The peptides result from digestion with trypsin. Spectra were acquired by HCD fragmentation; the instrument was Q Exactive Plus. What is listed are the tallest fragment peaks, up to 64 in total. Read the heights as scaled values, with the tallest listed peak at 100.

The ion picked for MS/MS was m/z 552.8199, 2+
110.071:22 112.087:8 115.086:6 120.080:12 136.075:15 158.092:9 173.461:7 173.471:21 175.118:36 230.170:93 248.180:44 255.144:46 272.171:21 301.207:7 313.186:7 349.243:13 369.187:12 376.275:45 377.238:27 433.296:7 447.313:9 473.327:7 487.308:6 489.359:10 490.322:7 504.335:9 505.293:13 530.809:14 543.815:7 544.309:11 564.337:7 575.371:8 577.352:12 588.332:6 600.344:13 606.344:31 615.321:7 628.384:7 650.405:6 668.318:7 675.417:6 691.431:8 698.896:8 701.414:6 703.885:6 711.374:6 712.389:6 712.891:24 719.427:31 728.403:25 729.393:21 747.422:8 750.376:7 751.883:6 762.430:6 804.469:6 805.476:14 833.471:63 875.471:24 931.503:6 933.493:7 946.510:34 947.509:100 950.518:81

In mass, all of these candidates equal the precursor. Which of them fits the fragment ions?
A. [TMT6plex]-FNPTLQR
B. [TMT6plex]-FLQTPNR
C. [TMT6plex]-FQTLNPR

Candidate C, [TMT6plex]-FQTLNPR. Matches among the b and y ions: 4 for A, 6 for B and 9 for C.

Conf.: 99%
Fragment ions:
- 112.09: immonium R-NH3
- 120.08: immonium F
- 158.09: y1-NH3
- 175.12: y1
- 230.17: intact tag
- 255.14: y2-NH3
- 272.17: y2
- 349.24: a1
- 369.19: y3-NH3
- 377.24: b1
- 505.29: b2
- 543.82: precursor-H2O(2+)
- 544.31: precursor-NH3(2+)
- 588.33: b3-H2O
- 600.34: y5
- 606.34: b3
- 691.43: a4
- 701.41: b4-H2O
- 711.37: y6-NH3
- 719.43: b4
- 728.40: y6
- 805.48: a5
- 833.47: b5